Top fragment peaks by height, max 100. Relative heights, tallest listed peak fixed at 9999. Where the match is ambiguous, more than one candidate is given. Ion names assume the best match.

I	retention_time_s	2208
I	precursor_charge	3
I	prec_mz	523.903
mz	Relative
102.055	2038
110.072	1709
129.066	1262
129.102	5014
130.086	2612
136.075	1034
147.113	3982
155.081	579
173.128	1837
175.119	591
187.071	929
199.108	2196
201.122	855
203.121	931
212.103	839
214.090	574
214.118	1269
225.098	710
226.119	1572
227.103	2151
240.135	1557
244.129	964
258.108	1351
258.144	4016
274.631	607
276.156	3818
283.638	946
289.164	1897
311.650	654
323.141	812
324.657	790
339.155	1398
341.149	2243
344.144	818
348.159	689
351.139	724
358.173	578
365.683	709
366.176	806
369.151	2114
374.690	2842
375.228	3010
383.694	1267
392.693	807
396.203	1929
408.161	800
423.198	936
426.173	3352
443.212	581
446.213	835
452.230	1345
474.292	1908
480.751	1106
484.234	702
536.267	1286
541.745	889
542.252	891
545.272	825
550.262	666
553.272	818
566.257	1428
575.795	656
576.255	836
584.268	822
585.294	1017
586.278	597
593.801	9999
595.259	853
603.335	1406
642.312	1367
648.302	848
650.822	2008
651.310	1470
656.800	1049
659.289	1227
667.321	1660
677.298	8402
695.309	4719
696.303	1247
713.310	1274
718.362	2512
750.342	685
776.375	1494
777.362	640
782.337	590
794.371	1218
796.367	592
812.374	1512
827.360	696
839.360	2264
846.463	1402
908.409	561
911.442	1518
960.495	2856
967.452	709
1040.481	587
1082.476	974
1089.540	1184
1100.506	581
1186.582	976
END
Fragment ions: 175.12: y1 +R, 289.16: y3 +GG, 452.23: y4 +Y, 553.27: y5 +T, 667.32: y6 +N, 782.34: y7 +D, 839.36: y8 +G, 967.45: y9 +K, 484.23: y9(2+), 1082.48: y10 +D, 541.75: y10(2+), 656.80: y12(2+) +MV, 129.07: b2 +AG, 258.11: b3 +E, 366.18: b7(2+), 102.06: Imm-E, 136.08: Imm-Y, 542.25: y10(2+)+i
Sequence: AGEMVDKGDNTYGGR
Confidence: fairly confident
Monoisotopic mass: 1568.6889 Da
Matched intensity: 14%
Backbone bonds with an ion: 11 of 14
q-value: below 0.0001
Observed mass: 1568.687 Da

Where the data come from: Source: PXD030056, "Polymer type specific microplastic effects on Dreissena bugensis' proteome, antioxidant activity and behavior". This one is from Dreissena rostriformis bugensis. Experimental condition: material: digestive gland. Proteolysis was carried out with trypsin. Analysis was carried out on Q Exactive HF-X.